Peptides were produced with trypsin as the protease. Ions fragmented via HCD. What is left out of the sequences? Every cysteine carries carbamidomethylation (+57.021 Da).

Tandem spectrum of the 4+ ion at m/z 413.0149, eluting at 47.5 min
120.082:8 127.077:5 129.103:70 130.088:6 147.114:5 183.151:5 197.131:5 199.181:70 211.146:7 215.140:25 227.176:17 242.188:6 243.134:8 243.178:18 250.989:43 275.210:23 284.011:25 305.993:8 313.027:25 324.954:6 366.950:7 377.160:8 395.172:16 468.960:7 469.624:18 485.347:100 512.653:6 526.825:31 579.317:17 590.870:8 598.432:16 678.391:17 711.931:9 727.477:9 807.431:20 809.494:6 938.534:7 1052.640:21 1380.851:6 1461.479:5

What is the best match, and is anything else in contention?
  LLEIKPEVELPLKK (0.99)

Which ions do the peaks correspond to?
- 147.114: y1
- 275.210: y2
- 485.347: y4
- 243.178: y4++
- 598.432: y5
- 727.477: y6
- 1052.640: y9
- 526.825: y9++
- 590.870: y10++
- 711.931: y12++
- 512.653: y13+++
- 227.176: b2
- 129.103: y1-H2O
- 130.088: y1-NH3
- 199.181: a2
- 183.151: int LP-CO
- 211.146: int LP
- 215.140: int LE-CO
- 242.188: int IK
- 243.134: int LE

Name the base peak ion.
Peak m/z 485.347 -> y4: the last 4 residues (PLKK), charge 1+.

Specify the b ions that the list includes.
b2.

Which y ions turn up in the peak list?
y1, y2, y4, y5, y6, y9, y10, y12 and y13.